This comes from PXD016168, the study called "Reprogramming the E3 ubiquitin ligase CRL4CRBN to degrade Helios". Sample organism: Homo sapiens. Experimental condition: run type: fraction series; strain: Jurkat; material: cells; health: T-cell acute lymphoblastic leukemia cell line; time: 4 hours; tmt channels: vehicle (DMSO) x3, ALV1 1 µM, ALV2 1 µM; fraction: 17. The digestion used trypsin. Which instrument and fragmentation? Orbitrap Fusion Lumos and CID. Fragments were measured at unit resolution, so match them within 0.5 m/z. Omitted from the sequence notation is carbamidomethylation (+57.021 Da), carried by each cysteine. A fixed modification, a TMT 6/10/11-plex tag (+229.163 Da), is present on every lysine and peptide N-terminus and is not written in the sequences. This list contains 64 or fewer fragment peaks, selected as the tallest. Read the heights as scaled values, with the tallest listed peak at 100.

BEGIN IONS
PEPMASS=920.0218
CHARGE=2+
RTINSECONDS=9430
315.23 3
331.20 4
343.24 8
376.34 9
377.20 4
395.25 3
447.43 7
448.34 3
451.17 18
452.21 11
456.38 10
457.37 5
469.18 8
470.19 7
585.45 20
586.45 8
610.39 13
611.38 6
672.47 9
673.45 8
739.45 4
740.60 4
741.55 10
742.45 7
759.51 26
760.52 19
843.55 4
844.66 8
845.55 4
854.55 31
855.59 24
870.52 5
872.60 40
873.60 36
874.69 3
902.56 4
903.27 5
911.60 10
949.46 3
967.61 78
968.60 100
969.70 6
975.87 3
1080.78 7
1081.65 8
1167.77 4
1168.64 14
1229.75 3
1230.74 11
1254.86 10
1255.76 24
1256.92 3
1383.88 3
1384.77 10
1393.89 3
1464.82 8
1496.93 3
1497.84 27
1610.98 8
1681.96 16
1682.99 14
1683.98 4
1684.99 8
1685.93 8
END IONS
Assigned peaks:
  376.34 y1
  447.43 y2
  610.39 y3
  739.45 y4
  870.52 y5
  967.61 y6
  1080.78 y7
  1167.77 y8
  1254.86 y9
  1383.88 y10
  1496.93 y11
  343.24 b1
  456.38 b2
  585.45 b3
  672.47 b4
  759.51 b5
  872.60 b6
  1229.75 b9
  949.46 y6-H2O
  741.55 b5-H2O
  854.55 b6-H2O
  315.23 a1
  844.66 a6
  448.34 y2 M+1
  586.45 b3 M+1
  611.38 y3 M+1
What it could be:
#1 ILESSIPMEYAK (99%)
Molecular formula: C78[13C]8H141N15[15N]2O24S
Calculated monoisotopic mass: 1838.0265 Da
Intensity explained: 42%
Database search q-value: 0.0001
Measured neutral mass: 1838.029 Da
Order taken from the database: none